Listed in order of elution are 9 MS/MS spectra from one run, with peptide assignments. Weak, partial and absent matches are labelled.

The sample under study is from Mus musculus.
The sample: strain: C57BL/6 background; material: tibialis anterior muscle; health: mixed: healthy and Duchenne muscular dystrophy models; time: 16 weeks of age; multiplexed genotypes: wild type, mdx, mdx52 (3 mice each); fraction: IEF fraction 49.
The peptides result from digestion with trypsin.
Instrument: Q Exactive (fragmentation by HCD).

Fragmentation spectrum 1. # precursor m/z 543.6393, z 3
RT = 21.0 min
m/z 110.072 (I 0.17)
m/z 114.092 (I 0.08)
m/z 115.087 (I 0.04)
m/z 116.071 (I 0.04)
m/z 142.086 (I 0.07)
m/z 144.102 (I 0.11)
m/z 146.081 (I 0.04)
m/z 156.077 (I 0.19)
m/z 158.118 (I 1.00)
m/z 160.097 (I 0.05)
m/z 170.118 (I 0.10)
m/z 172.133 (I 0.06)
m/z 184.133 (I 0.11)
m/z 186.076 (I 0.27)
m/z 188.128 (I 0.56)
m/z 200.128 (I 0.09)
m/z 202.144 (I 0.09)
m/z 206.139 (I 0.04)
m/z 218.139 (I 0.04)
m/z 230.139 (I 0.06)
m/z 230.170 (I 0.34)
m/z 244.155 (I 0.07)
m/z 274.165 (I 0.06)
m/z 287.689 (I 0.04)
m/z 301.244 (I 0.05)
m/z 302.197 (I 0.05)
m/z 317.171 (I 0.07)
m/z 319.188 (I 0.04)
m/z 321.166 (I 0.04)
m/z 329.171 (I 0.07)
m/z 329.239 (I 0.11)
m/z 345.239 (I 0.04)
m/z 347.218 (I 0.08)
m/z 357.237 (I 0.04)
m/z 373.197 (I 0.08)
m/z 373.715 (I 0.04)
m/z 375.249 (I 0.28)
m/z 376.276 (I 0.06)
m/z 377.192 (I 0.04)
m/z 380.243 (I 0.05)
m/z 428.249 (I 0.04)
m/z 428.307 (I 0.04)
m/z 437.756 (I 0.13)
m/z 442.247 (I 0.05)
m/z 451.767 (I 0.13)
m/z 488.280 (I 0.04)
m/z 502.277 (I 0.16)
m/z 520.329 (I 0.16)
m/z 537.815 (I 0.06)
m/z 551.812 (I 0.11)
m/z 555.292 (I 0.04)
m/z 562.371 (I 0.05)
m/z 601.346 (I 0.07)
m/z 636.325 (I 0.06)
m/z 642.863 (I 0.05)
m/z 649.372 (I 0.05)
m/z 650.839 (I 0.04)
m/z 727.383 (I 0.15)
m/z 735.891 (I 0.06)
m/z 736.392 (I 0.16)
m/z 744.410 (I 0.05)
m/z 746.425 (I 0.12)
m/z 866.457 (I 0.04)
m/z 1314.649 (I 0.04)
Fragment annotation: tag ion at 230.170 | a1+ at 301.244 | b1+ at 329.239 | y5++ at 373.715 | y1+ at 376.276 | b2+ at 428.307 | b6++ at 442.247 | y6++ at 451.767 | y3+ at 520.329 | b8++ at 555.292 | y4+ at 649.372 | y10++ at 650.839 | b5+ at 727.383 | y5+ at 746.425 | b6-NH3+ at 866.457
Peptide: [TMT6plex]-VVD[Dehydrated]SDRPEGSK[TMT6plex]
Match probability: 0.40
Alternative assignments: [TMT6plex]-VVDSD[Dehydrated]RPEGSK[TMT6plex], 0.40; [TMT6plex]-VVDS[Dehydrated]DRPEGSK[TMT6plex], 0.15
Same sequence; the site is what is uncertain.

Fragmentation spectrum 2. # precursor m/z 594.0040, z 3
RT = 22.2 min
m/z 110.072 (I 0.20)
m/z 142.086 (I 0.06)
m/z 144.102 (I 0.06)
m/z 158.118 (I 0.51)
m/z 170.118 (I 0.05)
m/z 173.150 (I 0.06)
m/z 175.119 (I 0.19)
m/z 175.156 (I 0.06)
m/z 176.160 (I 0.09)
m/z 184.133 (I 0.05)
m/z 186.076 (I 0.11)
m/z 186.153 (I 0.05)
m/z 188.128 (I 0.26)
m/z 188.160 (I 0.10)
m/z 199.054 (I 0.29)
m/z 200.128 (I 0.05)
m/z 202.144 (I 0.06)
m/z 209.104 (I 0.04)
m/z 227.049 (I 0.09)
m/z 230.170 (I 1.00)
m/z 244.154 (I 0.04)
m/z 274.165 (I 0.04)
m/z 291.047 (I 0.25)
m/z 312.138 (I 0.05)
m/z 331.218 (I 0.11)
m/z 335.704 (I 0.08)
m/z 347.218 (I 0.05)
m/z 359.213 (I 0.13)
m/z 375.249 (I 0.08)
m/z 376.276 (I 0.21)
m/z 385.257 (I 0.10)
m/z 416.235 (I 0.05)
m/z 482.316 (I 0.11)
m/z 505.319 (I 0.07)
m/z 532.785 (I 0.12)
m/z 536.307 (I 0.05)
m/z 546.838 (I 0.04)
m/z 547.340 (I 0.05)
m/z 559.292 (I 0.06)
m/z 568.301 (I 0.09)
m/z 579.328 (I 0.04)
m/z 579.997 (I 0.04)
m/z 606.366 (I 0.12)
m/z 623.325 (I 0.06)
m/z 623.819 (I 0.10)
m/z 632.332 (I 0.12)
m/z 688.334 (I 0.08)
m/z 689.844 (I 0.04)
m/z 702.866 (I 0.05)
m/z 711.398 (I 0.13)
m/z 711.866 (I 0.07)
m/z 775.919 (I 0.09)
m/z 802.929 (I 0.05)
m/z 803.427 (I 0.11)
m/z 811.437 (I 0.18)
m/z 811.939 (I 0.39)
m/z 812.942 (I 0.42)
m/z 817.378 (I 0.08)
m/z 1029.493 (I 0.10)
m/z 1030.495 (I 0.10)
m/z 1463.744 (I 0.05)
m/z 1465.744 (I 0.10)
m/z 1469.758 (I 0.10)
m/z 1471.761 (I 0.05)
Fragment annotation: tag ion at 230.170 | y2-H2O++ at 244.154 | a1+ at 331.218 | b1+ at 359.213 | y1+ at 376.276 | b2+ at 416.235 | y4++ at 482.316 | y2+ at 505.319 | y5++ at 546.838 | y5++ iso1 at 547.340 | b3+ at 559.292 | y3+ at 606.366 | b4+ at 688.334 | b8++ at 702.866 | y8++ at 711.398 | b5+ at 817.378
Peptide: [TMT6plex]-EGE[Methyl]EEK[TMT6plex]TEK[TMT6plex]
Match probability: 0.85
Alternative assignments: none found
Molecular formula: C68[13C]12H133N14[15N]3O27
Cleavages seen: 8 of 8
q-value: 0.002
Protein: Ryanodine receptor 1 (Ryr1, E9PZQ0)
Residues whose order the peaks leave open: none

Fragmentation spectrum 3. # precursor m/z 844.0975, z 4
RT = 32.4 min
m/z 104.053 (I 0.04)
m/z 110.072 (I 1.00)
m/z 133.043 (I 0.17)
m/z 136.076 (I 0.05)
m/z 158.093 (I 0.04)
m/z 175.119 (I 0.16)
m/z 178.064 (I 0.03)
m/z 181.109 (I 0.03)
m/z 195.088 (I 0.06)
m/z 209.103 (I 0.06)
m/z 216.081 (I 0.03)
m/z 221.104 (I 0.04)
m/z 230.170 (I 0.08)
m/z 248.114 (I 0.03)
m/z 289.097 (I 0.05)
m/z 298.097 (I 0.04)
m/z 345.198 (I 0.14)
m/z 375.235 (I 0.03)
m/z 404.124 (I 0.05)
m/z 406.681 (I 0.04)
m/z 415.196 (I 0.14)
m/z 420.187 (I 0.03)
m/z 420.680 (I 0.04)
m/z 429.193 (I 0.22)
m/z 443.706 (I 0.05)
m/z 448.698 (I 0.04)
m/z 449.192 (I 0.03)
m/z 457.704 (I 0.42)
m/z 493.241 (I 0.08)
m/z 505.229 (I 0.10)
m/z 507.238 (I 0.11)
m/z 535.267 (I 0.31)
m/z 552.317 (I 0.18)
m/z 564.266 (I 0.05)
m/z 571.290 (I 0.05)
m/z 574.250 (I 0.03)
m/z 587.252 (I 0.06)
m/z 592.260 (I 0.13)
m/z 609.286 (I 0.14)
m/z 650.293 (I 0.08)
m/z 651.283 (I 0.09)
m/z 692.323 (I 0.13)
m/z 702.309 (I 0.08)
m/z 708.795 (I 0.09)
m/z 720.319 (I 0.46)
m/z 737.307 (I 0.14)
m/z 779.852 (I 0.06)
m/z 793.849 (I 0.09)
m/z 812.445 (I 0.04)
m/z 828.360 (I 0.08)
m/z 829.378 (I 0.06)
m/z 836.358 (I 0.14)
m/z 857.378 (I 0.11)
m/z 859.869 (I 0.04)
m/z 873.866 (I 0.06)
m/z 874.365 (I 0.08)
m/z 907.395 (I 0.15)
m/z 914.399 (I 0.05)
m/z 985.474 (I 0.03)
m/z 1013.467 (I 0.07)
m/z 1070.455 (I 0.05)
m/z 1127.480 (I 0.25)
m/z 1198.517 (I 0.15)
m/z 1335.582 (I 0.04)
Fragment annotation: immonium M at 104.053 | immonium H at 110.072 | immonium C(cam) at 133.043 | immonium Y at 136.076 | y1-NH3+ at 158.093 | y1+ at 175.119 | int. HA-CO at 181.109 | int. HG at 195.088 | int. HA at 209.103 | tag ion at 230.170 | int. C[Carbamidomethyl]Q at 289.097 | int. C[Carbamidomethyl]H at 298.097 | b1+ at 345.198 | y3+ at 375.235 | int. C[Carbamidomethyl]QD at 404.124 | b5-H2O++ at 420.187 | b5-NH3++ at 420.680 | b5++ at 429.193 | b6-H2O++ at 448.698 | b6-NH3++ at 449.192 | b6++ at 457.704 | b2+ at 505.229 | b7++ at 507.238 | y4+ at 535.267 | a3+ at 564.266 | b3-H2O+ at 574.250 | b8++ at 587.252 | b3+ at 592.260 | y5+ at 650.293 | b9++ at 651.283 | a4+ at 692.323 | b4-H2O+ at 702.309 | b10++ at 708.795 | b4+ at 720.319 | b11++ at 737.307 | b12++ at 793.849 | a5+ at 829.378 | y7+ at 836.358 | b5+ at 857.378 | b13++ at 873.866 | b13++ iso1 at 874.365 | y8+ at 907.395 | b6+ at 914.399 | a7+ at 985.474 | b7+ at 1013.467 | y9+ at 1070.455 | y10+ at 1127.480 | y11+ at 1198.517 | y12+ at 1335.582
Peptide: [TMT6plex]-DC[Carbamidomethyl]SQHGVC[Carbamidomethyl]QDGLC[Carbamidomethyl]MC[Carbamidomethyl]HAGYAGEDC[Carbamidomethyl]SIR selected as M+1
Match probability: 0.99
Alternative assignments: none found
Molecular formula: C129[13C]4H207N42[15N]O48S6
Cleavages seen: 23 of 26
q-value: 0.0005
Protein: Tenascin XB (Tnxb, A0A5F8MPH8)
Residues whose order the peaks leave open: M14-C15, G21-E22, S25-I26

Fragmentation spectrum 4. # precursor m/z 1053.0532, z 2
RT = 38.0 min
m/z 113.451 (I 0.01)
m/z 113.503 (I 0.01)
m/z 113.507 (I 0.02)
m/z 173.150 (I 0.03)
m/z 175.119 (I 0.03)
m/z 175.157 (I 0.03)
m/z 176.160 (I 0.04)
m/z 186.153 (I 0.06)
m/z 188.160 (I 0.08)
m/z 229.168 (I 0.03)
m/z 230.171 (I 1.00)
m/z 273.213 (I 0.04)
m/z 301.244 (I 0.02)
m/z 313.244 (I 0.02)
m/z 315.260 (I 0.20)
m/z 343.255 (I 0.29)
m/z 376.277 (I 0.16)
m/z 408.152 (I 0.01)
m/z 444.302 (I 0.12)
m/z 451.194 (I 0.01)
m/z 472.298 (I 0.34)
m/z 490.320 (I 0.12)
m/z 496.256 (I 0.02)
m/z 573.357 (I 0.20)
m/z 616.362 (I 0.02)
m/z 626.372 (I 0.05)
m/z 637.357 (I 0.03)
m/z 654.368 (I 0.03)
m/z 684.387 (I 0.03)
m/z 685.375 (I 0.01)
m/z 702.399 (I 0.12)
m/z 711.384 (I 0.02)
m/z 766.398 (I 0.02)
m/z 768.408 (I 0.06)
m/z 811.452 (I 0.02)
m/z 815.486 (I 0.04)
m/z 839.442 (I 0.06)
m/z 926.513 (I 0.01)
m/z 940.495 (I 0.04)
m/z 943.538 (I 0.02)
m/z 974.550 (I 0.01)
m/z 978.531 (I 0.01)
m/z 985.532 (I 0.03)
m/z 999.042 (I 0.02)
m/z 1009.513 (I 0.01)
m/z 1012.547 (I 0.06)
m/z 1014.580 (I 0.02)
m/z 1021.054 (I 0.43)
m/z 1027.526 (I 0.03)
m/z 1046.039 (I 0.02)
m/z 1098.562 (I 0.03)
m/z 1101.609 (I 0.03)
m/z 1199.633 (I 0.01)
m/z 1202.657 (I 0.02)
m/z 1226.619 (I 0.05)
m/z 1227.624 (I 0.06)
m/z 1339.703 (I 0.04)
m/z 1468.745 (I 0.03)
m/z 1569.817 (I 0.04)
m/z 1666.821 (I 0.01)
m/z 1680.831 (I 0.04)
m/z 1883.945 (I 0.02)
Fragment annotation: tag ion at 230.171 | a1+ at 315.260 | b1+ at 343.255 | y1+ at 376.277 | a2+ at 444.302 | b2+ at 472.298 | y2+ at 490.320 | y3-CH4SO+ at 573.357 | a4+ at 626.372 | y3+ at 637.357 | b4+ at 654.368 | y4-CH4SO+ at 702.399 | b5+ at 711.384 | y4+ at 766.398 | b6+ at 768.408 | a7+ at 811.452 | y5-CH4SO+ at 815.486 | b7+ at 839.442 | b8+ at 940.495 | y6-CH4SO+ at 943.538 | b9-H2O+ at 1009.513 | y7-CH4SO+ at 1014.580 | precursor-CH4SO++ at 1021.054 | b9+ at 1027.526 | b10+ at 1098.562 | y8-CH4SO+ at 1101.609 | y9-CH4SO+ at 1202.657 | b11+ at 1226.619 | b11+ iso1 at 1227.624 | b12+ at 1339.703 | b13+ at 1468.745 | y14-CH4SO+ at 1569.817
Peptide: [TMT6plex]-LEE[Dehydrated]AGGATSAQIEM[Oxidation]NK[TMT6plex]
Match probability: 0.85
Alternative assignments: none found
Molecular formula: C83[13C]8H151N21[15N]2O31S
Cleavages seen: 14 of 15
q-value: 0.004
Residues whose order the peaks leave open: E3-A4

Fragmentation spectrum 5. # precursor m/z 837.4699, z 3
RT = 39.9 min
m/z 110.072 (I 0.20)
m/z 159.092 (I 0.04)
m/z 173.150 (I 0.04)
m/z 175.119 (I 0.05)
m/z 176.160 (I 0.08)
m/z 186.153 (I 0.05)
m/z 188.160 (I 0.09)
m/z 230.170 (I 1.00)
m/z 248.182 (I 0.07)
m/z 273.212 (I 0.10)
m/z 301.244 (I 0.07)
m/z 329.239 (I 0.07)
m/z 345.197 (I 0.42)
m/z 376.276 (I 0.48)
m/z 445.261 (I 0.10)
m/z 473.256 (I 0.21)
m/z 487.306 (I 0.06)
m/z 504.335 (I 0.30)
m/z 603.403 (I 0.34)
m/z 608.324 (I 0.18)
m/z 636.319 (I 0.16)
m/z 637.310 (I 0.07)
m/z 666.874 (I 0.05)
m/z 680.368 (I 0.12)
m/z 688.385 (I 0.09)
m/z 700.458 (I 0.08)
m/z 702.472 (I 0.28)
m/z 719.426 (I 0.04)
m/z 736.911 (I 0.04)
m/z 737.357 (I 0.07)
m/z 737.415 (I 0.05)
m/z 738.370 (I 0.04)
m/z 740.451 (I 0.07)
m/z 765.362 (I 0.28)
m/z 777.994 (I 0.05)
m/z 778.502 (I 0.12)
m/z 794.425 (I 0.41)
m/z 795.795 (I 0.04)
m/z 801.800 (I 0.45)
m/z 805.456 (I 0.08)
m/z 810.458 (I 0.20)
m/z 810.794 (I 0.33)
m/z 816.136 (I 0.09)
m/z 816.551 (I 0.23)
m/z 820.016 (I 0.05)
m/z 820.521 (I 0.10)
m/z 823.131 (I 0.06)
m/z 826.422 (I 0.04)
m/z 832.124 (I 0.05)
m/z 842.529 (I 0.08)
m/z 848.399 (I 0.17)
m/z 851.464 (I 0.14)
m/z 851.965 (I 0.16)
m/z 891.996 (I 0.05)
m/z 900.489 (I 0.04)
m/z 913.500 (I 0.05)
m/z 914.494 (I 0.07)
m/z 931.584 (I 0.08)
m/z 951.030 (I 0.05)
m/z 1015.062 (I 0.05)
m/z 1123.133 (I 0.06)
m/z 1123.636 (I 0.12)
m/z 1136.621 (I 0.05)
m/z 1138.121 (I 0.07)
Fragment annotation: tag ion at 230.170 | b1+ at 345.197 | y1+ at 376.276 | a2+ at 445.261 | b2+ at 473.256 | y6++ at 487.306 | y2+ at 504.335 | y3+ at 603.403 | a3+ at 608.324 | b3+ at 636.319 | y4+ at 702.472 | int. PGK[TMT6plex]LD at 740.451 | b4+ at 765.362 | b10++ at 826.422 | b5-CH4SO+ at 848.399
Peptide: [TMT6plex]-DQYEM[Oxidation]PGK[TMT6plex]LDRVVQK[TMT6plex] selected as M+1
Match probability: 0.50
Alternative assignments: [TMT6plex]-DQYEMP[Oxidation]GK[TMT6plex]LDRVVQK[TMT6plex] selected as M+1, 0.40
Same sequence; the site is what is uncertain.
Protein: Titin (Ttn, A2ASS6)

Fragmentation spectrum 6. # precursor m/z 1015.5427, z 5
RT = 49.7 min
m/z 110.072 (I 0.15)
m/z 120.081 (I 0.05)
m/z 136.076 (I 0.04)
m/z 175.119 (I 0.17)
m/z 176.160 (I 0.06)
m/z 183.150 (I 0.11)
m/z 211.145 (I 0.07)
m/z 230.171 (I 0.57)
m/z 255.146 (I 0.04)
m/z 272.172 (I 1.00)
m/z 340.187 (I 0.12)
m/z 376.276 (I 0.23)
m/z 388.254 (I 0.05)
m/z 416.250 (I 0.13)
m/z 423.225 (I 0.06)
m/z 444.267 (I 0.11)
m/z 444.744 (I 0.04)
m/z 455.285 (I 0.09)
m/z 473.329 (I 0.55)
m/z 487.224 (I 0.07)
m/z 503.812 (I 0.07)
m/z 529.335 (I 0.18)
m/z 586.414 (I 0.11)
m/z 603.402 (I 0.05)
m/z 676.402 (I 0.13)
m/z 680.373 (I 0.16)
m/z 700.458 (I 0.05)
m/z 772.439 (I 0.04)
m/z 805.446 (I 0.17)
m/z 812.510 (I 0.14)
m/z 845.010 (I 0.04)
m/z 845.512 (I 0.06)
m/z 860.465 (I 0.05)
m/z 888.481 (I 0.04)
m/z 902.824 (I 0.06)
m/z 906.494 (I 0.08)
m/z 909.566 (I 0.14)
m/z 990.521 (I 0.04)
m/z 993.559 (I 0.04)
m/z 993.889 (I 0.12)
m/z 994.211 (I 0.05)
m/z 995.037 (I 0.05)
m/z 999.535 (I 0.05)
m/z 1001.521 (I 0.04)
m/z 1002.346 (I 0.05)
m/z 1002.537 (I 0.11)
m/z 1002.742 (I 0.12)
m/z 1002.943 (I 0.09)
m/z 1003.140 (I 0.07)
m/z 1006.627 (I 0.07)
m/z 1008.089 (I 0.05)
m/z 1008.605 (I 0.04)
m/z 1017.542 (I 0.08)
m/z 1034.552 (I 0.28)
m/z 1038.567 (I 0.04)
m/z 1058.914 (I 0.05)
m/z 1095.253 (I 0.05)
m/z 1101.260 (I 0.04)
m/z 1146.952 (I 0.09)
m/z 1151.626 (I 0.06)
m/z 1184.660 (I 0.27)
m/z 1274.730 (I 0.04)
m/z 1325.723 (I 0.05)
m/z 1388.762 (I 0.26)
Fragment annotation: immonium H at 110.072 | immonium F at 120.081 | tag ion at 230.171 | int. PLE at 340.187 | y1+ at 376.276 | a1+ at 388.254 | b1+ at 416.250 | y6++ at 455.285 | y2+ at 473.329 | int. PLEM[Oxidation] at 487.224 | y7++ at 503.812 | b2+ at 529.335 | y3+ at 586.414 | b3+ at 676.402 | b4+ at 805.446 | y5+ at 812.510 | y13++ at 845.010 | y13++ iso1 at 845.512 | b5-H2O+ at 888.481 | b5+ at 906.494 | y6+ at 909.566 | b6+ at 1034.552 | y16++ at 1038.567 | y18++ at 1151.626 | y11+ at 1274.730
Peptide: [TMT6plex]-WLFETQPLEM[Oxidation]IHQQEQQK[TMT6plex]PEEEEGK[TMT6plex]GPGGPPPELPK[TMT6plex] selected as M+3
Match probability: 0.70
Alternative assignments: [TMT6plex]-WLFETQP[Oxidation]LEMIHQQEQQK[TMT6plex]PEEEEGK[TMT6plex]GPGGPPPELPK[TMT6plex] selected as M+3, 0.05
Same sequence; the site is what is uncertain.

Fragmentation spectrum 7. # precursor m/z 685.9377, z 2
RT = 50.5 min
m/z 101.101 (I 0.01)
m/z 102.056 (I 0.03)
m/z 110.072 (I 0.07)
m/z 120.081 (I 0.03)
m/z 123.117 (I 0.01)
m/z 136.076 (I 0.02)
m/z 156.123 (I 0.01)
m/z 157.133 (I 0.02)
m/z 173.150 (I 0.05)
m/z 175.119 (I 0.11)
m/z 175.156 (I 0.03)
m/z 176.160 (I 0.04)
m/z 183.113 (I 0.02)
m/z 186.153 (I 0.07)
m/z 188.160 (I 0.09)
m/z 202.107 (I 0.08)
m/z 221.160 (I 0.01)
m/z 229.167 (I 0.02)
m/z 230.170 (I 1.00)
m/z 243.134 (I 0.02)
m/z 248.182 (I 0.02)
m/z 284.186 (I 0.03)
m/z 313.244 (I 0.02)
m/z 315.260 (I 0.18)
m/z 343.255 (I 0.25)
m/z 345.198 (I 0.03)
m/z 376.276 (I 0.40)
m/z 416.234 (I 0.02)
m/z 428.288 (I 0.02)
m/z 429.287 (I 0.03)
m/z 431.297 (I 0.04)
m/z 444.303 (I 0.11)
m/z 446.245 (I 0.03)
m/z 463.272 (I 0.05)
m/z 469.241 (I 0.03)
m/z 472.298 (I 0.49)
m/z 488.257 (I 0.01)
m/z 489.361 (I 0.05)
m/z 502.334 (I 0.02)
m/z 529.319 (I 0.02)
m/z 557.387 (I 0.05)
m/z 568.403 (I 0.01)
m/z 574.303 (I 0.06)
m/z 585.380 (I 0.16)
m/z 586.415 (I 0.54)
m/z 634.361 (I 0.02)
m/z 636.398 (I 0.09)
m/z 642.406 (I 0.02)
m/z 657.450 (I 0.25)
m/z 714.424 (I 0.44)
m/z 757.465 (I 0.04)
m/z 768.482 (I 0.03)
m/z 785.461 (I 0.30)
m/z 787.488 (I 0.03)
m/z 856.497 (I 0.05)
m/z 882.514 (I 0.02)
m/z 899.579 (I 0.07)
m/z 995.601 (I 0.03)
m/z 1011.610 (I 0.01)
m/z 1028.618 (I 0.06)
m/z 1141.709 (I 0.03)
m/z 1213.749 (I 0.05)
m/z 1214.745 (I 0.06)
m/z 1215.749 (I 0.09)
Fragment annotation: immonium E at 102.056 | tag ion at 230.170 | int. EL at 243.134 | a1+ at 315.260 | b1+ at 343.255 | y1+ at 376.276 | a2+ at 444.303 | b2+ at 472.298 | y2+ at 489.361 | a3+ at 557.387 | y3-H2O+ at 568.403 | b3+ at 585.380 | y3+ at 586.415 | y4+ at 657.450 | b4+ at 714.424 | a5+ at 757.465 | y5-H2O+ at 768.482 | b5+ at 785.461 | b6+ at 882.514 | y6+ at 899.579 | b7+ at 995.601 | y7+ at 1028.618
Peptide: [TMT6plex]-LELEAPLK[TMT6plex]
Match probability: 0.99
Alternative assignments: none found
Molecular formula: C58[13C]8H113N11[15N]2O17
Cleavages seen: 7 of 7
Residues whose order the peaks leave open: none

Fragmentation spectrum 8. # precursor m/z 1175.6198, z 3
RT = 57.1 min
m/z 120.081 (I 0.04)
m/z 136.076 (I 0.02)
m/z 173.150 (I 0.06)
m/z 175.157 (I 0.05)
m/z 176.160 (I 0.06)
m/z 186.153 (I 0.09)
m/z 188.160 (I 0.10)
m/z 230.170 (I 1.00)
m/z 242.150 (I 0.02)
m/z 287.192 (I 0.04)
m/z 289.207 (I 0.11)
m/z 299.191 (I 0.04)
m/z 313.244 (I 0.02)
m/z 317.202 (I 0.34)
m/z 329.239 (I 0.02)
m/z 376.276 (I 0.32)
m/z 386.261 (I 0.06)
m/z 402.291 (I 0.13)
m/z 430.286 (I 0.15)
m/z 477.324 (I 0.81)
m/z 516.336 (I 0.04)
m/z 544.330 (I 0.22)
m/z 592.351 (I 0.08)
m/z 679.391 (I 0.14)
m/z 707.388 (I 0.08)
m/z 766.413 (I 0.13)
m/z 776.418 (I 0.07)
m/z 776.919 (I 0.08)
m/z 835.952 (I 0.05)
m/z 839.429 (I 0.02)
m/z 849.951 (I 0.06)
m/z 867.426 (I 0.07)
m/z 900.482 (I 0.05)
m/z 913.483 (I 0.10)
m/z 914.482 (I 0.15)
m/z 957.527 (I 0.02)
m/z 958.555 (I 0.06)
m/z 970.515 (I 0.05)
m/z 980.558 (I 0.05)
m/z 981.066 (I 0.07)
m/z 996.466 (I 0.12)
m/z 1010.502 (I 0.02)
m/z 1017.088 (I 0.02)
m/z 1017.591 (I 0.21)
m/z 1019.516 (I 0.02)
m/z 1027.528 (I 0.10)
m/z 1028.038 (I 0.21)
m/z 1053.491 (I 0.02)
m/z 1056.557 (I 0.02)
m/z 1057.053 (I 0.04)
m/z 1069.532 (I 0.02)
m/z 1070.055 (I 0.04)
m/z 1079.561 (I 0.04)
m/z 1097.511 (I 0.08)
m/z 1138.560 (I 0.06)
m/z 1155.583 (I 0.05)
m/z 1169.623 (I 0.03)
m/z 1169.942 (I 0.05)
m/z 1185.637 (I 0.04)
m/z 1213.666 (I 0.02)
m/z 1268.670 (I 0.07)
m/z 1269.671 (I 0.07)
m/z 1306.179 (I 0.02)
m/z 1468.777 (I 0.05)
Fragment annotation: immonium F at 120.081 | immonium Y at 136.076 | tag ion at 230.170 | int. QL at 242.150 | a1+ at 289.207 | b1+ at 317.202 | y1+ at 376.276 | a2+ at 402.291 | b2+ at 430.286 | y2+ at 477.324 | a3+ at 516.336 | b3+ at 544.330 | y3+ at 592.351 | y4+ at 679.391 | b4+ at 707.388 | y5+ at 766.413 | b9++ at 776.418 | b9++ iso1 at 776.919 | a5+ at 839.429 | b10++ at 849.951 | b5+ at 867.426 | y6+ at 913.483 | y6+ iso1 at 914.482 | int. PK[TMT6plex]FQLD at 958.555 | b12++ at 970.515 | b6+ at 996.466 | y7-NH3+ at 1010.502 | b13-NH3++ at 1019.516 | y7+ at 1027.528 | b13++ at 1028.038 | b14-NH3++ at 1070.055 | b7+ at 1097.511 | y8-NH3+ at 1138.560 | y8+ at 1155.583 | y17++ at 1213.666 | y9+ at 1268.670 | y9+ iso1 at 1269.671 | y11+ at 1468.777
Peptide: [TMT6plex]-SINYC[Carbamidomethyl]ETPK[TMT6plex]FQLDTVLQNFSSDTK[TMT6plex] selected as M+2
Match probability: 0.99
Alternative assignments: none found
Molecular formula: C148[13C]12H251N34[15N]3O49S
Cleavages seen: 20 of 23
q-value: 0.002
Protein: Nebulin (Neb, A0A571BF58)
Residues whose order the peaks leave open: P8-K9, Q11-L12, T14-V15

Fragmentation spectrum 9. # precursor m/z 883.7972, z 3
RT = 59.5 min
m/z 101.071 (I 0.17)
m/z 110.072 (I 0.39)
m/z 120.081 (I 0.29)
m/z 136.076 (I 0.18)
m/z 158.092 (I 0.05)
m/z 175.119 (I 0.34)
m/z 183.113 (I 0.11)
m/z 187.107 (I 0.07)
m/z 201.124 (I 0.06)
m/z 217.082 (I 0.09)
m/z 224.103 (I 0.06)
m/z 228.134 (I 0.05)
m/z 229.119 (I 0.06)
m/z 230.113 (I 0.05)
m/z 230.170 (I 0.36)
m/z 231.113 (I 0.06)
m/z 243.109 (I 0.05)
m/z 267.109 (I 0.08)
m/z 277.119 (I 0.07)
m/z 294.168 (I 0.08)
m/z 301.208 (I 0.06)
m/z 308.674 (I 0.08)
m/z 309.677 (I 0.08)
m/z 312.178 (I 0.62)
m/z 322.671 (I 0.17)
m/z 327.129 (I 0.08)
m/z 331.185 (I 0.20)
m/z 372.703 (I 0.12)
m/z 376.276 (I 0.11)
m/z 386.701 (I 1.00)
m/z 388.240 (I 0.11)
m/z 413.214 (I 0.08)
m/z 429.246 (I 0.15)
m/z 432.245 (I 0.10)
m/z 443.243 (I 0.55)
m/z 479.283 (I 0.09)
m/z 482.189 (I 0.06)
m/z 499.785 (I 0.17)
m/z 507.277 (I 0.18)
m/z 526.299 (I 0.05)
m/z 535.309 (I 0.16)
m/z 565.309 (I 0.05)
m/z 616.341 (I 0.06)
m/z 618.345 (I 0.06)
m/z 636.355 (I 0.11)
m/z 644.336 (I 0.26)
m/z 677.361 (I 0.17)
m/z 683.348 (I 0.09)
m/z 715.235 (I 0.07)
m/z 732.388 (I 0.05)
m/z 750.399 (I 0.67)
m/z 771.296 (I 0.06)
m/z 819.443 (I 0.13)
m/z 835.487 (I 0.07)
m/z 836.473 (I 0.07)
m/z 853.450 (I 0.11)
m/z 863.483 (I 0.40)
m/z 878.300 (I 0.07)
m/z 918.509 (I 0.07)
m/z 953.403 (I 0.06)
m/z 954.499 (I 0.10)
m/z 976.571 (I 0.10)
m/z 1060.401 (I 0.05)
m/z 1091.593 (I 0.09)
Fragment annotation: immonium Q at 101.071 | immonium H at 110.072 | immonium F at 120.081 | y1-NH3+ at 158.092 | y1+ at 175.119 | tag ion at 230.170 | y4-NH3++ at 277.119 | y2-H2O+ at 294.168 | b1+ at 301.208 | y2+ at 312.178 | b2+ at 388.240 | b3+ at 535.309 | b4-H2O+ at 618.345 | b4+ at 636.355 | y5+ at 683.348 | b5-H2O+ at 732.388 | b5+ at 750.399 | a6+ at 835.487 | y7+ at 853.450 | b6+ at 863.483 | y8+ at 954.499 | b7+ at 976.571 | b8+ at 1091.593
Peptide: [TMT6plex]-ASFTNIIDTQFEVTGLLE[Methyl]DHR
Match probability: 0.75
Alternative assignments: [TMT6plex]-ASFTNIIDTQFEVTGLLED[Methyl]HR, 0.15
Same sequence; the site is what is uncertain.
Protein: Titin (Ttn, A2ASS6)